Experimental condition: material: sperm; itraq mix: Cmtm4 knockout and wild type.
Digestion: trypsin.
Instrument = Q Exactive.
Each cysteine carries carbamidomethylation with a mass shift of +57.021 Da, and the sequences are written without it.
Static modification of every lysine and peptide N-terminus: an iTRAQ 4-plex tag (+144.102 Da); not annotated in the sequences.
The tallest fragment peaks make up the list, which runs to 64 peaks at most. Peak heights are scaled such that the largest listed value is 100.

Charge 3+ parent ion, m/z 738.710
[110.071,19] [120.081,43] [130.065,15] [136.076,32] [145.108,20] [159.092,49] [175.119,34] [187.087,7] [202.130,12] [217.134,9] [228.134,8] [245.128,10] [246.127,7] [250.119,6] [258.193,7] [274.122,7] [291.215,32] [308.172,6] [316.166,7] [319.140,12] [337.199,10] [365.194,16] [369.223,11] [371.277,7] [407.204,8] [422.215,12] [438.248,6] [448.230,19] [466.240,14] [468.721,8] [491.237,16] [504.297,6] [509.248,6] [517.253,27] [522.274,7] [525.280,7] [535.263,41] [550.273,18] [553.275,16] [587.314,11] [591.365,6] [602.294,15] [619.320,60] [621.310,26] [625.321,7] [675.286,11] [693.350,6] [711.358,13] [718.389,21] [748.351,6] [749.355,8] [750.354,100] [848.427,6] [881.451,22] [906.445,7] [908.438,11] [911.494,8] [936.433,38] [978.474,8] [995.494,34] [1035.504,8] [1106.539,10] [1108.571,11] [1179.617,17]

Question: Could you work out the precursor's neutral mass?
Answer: That works out to 2213.108 Da: (m/z − 1.00728) × 3.

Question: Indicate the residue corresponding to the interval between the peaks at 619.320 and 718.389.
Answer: They sit 99.069 apart, and that matches valine (V) (residue mass 99.068).

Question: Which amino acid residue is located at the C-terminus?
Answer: Arginine [R].

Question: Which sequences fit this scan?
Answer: YNQAEWVALNYVPFAER
Certainty: 99%

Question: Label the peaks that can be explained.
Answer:
175.12 y1
619.32 y5
718.39 y6
881.45 y7
995.49 y8
1108.57 y9
1179.62 y10
308.17 b1
422.22 b2
550.27 b3
621.31 b4
750.35 b5
936.43 b6
1035.50 b7
1106.54 b8
602.29 y5-NH3
978.47 y8-NH3
908.44 a6
217.13 internal-PF-CO
228.13 internal-LN
245.13 internal-PF
316.17 internal-PFA
120.08 Imm-F
136.08 Imm-Y
159.09 Imm-W
145.11 cleaved tag

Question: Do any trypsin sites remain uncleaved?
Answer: There are none.

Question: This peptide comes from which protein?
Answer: Isoform 2 of Protein MON2 homolog (Mon2, Q80TL7-2), residues 1387 to 1403; the same sequence is also encoded elsewhere (other genes: 1).

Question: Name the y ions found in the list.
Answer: y1, y5, y6, y7, y8, y9 and y10.

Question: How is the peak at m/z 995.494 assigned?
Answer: m/z 995.494 is due to y8, that is, the last 8 residues (NYVPFAER), charge 1+.